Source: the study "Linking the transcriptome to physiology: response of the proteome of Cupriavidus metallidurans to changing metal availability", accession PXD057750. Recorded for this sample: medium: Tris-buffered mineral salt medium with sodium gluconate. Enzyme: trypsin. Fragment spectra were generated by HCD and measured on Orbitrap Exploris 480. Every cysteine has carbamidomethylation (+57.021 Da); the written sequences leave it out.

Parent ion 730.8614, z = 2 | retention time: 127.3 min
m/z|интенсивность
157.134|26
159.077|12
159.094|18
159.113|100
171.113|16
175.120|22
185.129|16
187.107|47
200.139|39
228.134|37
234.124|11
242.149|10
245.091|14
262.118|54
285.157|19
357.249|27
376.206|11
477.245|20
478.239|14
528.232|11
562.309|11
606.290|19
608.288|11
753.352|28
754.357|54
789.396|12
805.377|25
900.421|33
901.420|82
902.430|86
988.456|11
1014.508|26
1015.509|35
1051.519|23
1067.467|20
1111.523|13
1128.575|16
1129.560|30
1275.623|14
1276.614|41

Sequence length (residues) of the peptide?
A total of 12 residues.

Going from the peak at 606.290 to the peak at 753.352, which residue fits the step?
Observed difference: 147.062. Matching residue: phenylalanine (F). Residue mass: 147.068.

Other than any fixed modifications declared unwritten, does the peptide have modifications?
The answer is no.

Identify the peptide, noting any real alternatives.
{"SVFNLFFENSTR": "confident"}

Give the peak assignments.
a2 = 159.11, y1 = 175.12, b2 = 187.11, y4 = 477.25, y5 = 606.29, y6 = 753.35, y7 = 900.42

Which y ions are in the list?
y1, y4, y5, y6 and y7.

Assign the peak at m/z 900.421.
mz=900.421; ion=y7; description=the last 7 residues (FFENSTR), charge 1+

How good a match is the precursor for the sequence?
Expected m/z 730.8621; deviation -0.9 ppm.

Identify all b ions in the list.
b2.